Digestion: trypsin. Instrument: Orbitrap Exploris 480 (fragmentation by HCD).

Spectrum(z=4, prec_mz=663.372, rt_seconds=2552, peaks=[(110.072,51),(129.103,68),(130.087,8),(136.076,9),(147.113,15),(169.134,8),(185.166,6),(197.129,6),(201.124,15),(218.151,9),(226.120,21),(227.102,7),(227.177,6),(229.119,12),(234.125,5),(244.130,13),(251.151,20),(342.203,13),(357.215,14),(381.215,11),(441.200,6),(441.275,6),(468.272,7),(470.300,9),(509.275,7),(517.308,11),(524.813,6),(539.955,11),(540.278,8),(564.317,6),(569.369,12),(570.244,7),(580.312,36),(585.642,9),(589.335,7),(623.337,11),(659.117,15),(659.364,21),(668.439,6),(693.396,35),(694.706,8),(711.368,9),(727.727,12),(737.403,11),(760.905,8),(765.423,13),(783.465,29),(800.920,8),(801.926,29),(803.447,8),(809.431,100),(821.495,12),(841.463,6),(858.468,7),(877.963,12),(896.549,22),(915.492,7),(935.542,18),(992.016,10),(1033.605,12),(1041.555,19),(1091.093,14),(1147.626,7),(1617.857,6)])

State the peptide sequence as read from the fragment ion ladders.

For the precursor at m/z 663.372 in charge state 4+, the neutral mass is 2649.459 Da.

y fragments, read from the C-terminus, starting with one water and one proton (19.018):
y1 147.113: +128.095 = K
y2 218.151: +71.038 = A
y3 381.215: +163.064 = Y
y4 509.275: +128.060 = Q
y5 580.312: +71.037 = A
y6 693.396: +113.084 = L/I
y7 821.495: +128.099 = K
y8 935.542: +114.047 = N
y(n) 1617.857: +682.315 = a gap of unknown composition
Gap between the last y ion and the whole peptide (MH+): 1032.61 = a gap of unknown composition

b series, N-terminal end first, starting from the mass of a proton (1.007):
b2 244.130: +243.123 = perhaps D + K, or R + S (order unknown)
b3 357.215: +113.085 = L/I
b4 470.300: +113.085 = L/I
b5 569.369: +99.069 = V
b6 668.439: +99.070 = V
b7 783.465: +115.026 = D
b8 896.549: +113.084 = L/I
b9 1033.605: +137.056 = H

Combined: [243.123]LLVVDLH[682.315]NKLAQYAK. These steps give only the mass of each gap. Read L as L or I.

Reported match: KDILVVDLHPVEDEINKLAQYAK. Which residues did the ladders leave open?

243.123 Da is KD, whose residues add up to 243.122.
682.315 Da is PVEDEI, whose residues add up to 682.317.
Its calculated mass is 2649.438 Da, and the precursor gives 2649.459.

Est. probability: 99%
Peak annotations:
m/z 147.11: y1
m/z 218.15: y2
m/z 381.22: y3
m/z 509.28: y4
m/z 580.31: y5
m/z 693.40: y6
m/z 821.50: y7
m/z 935.54: y8
m/z 468.27: y8(2+)
m/z 524.81: y9(2+)
m/z 589.34: y10(2+)
m/z 711.37: y12(2+)
m/z 760.91: y13(2+)
m/z 1617.86: y14
m/z 809.43: y14(2+)
m/z 539.96: y14(3+)
m/z 877.96: y15(2+)
m/z 585.64: y15(3+)
m/z 623.34: y16(3+)
m/z 992.02: y17(2+)
m/z 1041.56: y18(2+)
m/z 694.71: y18(3+)
m/z 1091.09: y19(2+)
m/z 727.73: y19(3+)
m/z 1147.63: y20(2+)
m/z 765.42: y20(3+)
m/z 841.46: y22(3+)
m/z 244.13: b2
m/z 357.22: b3
m/z 470.30: b4
m/z 569.37: b5
m/z 668.44: b6
m/z 783.47: b7
m/z 896.55: b8
m/z 1033.61: b9
m/z 517.31: b9(2+)
m/z 737.40: b13(2+)
m/z 801.93: b14(2+)
m/z 858.47: b15(2+)
m/z 915.49: b16(2+)
m/z 129.10: y1-18
m/z 130.09: y1-17
m/z 201.12: y2-17
m/z 800.92: y14-17(2+)
m/z 226.12: b2-18
m/z 227.10: b2-17
m/z 659.12: p-17(4+)
m/z 169.13: int PV-28
m/z 197.13: int PV
m/z 227.18: int IL
m/z 229.12: int DI
m/z 251.15: int LH
m/z 342.20: int DIL
m/z 441.20: int PVED
m/z 441.28: int DILV
m/z 570.24: int PVEDE
m/z 110.07: Imm-H
m/z 136.08: Imm-Y
m/z 659.36: p-17(4+) 13C